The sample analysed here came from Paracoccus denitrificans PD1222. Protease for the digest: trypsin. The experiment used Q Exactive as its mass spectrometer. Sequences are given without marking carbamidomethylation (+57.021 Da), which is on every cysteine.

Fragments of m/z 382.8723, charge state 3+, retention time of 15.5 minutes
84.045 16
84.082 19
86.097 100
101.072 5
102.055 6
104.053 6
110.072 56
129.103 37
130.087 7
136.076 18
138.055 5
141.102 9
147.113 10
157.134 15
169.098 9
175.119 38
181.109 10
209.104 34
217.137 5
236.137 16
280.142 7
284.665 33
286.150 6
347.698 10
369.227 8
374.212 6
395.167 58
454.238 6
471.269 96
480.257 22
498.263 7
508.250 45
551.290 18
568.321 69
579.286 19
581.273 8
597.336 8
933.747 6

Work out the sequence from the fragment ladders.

The neutral mass calculated from the precursor m/z 382.8723 and charge 3+ is 1145.595 Da.

y series (read from the C-terminus; start 19.018, water plus a proton):
y1 175.119: +156.101 = R
y3 374.212: +199.093 = a mass that would fit A + Q
y4 471.269: +97.057 = P
y5 568.321: +97.052 = P
Taking the last y ion from MH+ leaves 578.28 = an unresolved gap

b ladder from the N-terminus, baseline proton = 1.007:
b2 209.104: +208.097 = a mass that would fit A + H
b3 280.142: +71.038 = A
b4 395.167: +115.025 = D
b5 508.250: +113.083 = L/I
b6 579.286: +71.036 = A

What the steps support is [208.097 Da]ADLAPP[199.093 Da]R; they leave the rest open. Read L as L or I.

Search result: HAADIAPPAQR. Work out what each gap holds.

208.097 = HA (calculated 208.096)
199.093 = AQ (calculated 199.096)
Peptide mass: 1145.594 Da (calculated).

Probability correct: 0.99
Peak assignments:
- y(1), 175.119
- y(3), 374.212
- y(4), 471.269
- y(4)++, 236.137
- y(5), 568.321
- y(5)++, 284.665
- b(2), 209.104
- b(3), 280.142
- b(4), 395.167
- b(5), 508.250
- b(6), 579.286
- y(2)-NH3, 286.150
- y(4)-NH3, 454.238
- y(5)-NH3, 551.290
- a(2), 181.109
- a(5), 480.257
- internal AP-CO, 141.102
- internal AP, 169.098
- imm Q-NH3, 84.045
- imm L/I, 86.097
- imm Q, 101.072
- imm H, 110.072